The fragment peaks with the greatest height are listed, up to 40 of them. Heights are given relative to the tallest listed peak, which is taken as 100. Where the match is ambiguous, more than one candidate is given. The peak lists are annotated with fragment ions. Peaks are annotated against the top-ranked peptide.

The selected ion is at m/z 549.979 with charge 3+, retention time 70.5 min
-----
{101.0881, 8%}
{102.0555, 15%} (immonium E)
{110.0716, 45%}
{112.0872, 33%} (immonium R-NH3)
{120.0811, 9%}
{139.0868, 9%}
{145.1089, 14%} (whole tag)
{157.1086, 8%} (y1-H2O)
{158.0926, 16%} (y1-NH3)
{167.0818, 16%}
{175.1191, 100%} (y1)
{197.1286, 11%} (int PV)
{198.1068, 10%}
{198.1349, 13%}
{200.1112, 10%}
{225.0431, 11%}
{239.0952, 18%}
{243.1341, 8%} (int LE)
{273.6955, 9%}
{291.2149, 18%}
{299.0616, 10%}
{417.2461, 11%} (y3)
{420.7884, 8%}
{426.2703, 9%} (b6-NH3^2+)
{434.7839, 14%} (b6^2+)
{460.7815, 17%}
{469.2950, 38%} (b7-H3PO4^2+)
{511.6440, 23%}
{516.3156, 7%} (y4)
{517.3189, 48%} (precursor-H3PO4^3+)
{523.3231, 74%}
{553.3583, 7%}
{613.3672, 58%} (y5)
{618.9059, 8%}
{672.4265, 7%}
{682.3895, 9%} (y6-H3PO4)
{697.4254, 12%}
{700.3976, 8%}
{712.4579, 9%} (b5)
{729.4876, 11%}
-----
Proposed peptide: (+144.10)-RLLGQRS(+79.97)PVLER (99%)
PTMs: an iTRAQ 4-plex tag on the N-terminus and phosphorylation on S7
Matched intensity: 53%
Bonds covered: 6 of 11
From protein: Synaptopodin (Synpo, Q8CC35)
Protein positions: 529-540
Species: Mus musculus
Observed mass: 1646.915 Da

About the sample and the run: Material from Mus musculus was analysed. Sample conditions: material: primary astrocytes; extract: singly phosphorylated peptides; fraction: 2. The peptides result from digestion with trypsin. The peptides were measured on Q Exactive.